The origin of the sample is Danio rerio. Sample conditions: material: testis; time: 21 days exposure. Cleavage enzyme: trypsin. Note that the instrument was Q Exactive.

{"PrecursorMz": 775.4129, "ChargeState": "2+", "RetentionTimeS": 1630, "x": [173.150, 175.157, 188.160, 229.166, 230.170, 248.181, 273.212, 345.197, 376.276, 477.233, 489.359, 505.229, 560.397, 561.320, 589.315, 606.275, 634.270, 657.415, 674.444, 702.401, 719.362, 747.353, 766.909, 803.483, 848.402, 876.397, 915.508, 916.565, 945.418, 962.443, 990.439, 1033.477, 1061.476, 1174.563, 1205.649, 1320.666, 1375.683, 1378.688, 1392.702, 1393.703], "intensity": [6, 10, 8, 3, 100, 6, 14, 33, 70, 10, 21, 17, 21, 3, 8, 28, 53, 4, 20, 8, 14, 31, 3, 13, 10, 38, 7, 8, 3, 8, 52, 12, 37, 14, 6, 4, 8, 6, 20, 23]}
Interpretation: [TMT6plex]-DC[Carbamidomethyl]ELENAIK[TMT6plex], probability 99%
Mods: a TMT 6/10/11-plex tag on the N-terminus, carbamidomethylation on C2 and a TMT 6/10/11-plex tag on K9
Molecular formula: C60[13C]8H114N14[15N]2O22S
Error: -7.2 ppm
Share of listed intensity explained: 82%
Bond coverage: 8 of 8
Residues whose order the peaks leave open: none
Assigned peaks: 230.170 tag ion, 345.197 b1, 376.276 y1, 477.233 a2, 489.359 y2, 505.229 b2, 560.397 y3, 606.275 a3, 634.270 b3, 657.415 y4-NH3, 674.444 y4, 719.362 a4, 747.353 b4, 766.909 p-NH3++, 803.483 y5, 848.402 a5, 876.397 b5, 916.565 y6, 962.443 a6, 990.439 b6, 1033.477 a7, 1061.476 b7, 1174.563 b8, 1205.649 y8